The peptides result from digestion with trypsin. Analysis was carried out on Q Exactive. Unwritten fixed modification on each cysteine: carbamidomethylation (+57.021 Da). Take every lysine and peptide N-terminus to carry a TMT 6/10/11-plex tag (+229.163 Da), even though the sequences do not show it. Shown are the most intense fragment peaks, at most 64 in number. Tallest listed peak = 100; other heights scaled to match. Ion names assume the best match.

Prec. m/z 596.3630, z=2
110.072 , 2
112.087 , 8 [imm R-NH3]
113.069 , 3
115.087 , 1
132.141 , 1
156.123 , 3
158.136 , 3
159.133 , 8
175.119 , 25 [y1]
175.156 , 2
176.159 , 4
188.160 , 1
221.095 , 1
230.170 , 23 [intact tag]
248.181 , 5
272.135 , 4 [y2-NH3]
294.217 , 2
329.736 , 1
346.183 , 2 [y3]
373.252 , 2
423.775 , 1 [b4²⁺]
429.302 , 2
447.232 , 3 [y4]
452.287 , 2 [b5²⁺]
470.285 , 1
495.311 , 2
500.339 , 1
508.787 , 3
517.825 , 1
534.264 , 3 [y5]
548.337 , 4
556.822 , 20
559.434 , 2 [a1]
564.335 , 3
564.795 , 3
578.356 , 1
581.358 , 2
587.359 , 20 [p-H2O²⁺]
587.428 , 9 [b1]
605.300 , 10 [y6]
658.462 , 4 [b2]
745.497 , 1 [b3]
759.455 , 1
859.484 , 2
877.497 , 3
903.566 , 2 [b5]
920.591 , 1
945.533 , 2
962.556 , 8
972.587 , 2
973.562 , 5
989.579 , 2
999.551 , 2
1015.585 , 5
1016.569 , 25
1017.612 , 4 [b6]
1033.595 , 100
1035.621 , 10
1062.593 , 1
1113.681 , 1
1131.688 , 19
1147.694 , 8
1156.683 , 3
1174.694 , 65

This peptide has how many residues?
A total of 7 residues.

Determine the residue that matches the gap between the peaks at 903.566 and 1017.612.
A gap of 114.046 fits asparagine (N), residue mass 114.043.

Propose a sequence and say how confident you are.
KASTGNR
Posterior probability: 0.99

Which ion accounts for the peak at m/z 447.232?
Identity of m/z 447.232: y4 - the last 4 residues (TGNR), charge 1+.

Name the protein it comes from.
Large ribosomal subunit protein bL28 (rpmB, P66152), residues 11 to 17.

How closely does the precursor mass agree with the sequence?
The calculated value is m/z 596.3641, and the resulting error is -1.9 ppm.

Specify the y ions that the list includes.
y1, y3, y4, y5 and y6.